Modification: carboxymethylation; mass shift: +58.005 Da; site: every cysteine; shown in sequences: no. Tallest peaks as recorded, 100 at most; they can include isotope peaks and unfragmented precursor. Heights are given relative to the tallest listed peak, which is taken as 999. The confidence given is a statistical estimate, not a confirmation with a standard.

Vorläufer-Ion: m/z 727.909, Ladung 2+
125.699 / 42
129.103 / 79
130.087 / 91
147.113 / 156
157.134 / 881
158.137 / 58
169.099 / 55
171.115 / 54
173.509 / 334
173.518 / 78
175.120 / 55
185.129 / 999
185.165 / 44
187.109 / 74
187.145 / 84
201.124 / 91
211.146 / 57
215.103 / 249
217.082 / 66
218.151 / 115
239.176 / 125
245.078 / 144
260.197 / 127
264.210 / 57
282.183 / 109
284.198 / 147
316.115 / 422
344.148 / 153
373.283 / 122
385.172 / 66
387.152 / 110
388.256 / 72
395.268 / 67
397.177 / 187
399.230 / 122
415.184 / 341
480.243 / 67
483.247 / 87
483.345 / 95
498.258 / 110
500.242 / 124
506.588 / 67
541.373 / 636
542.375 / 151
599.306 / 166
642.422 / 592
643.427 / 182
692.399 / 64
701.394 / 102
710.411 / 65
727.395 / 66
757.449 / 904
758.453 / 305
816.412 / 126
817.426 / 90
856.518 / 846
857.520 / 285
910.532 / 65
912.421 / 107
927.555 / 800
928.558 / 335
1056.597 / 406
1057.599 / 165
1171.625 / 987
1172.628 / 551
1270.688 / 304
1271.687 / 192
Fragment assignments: y1-H2O 129.103 | y1-NH3 130.087 | y1 147.113 | a2 157.134 | a2 M+1 158.137 | int. PA 169.099 | int. AV 171.115 | b2 185.129 | int. VD-CO 187.109 | int. VD 215.103 | int. DT 217.082 | int. DE 245.078 | y2 260.197 | int. PAL 282.183 | b3 284.198 | int. DEA 316.115 | int. VDE 344.148 | y3 373.283 | int. DTPA 385.172 | int. PALI 395.268 | b4 399.230 | int. VDEA 415.184 | y5 541.373 | y5 M+1 542.375 | b6 599.306 | y6 642.422 | y6 M+1 643.427 | y13^2 692.399 | y7 757.449 | y7 M+1 758.453 | y8 856.518 | y8 M+1 857.520 | y9-NH3 910.532 | y9 927.555 | y9 M+1 928.558 | y10 1056.597 | y10 M+1 1057.599 | y11 1171.625 | y11 M+1 1172.628 | y12 1270.688 | y12 M+1 1271.687
Proposed peptides:
1. ALVDEAVDTPALIK, probability 99%
Theoretical neutral mass: 1453.8028 Da
Intensity explained: 83%
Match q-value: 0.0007
Protein: Vinculin (MEDL_36897, A0A8S3SQS6)
Organism: Mytilus edulis
Neutral mass: 1453.803 Da
Residues whose order the peaks leave open: P10-A11

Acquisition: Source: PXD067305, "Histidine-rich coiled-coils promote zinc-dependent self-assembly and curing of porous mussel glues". organism=Mytilus edulis. Proteolysis was carried out with trypsin. MS instrument: Orbitrap Fusion.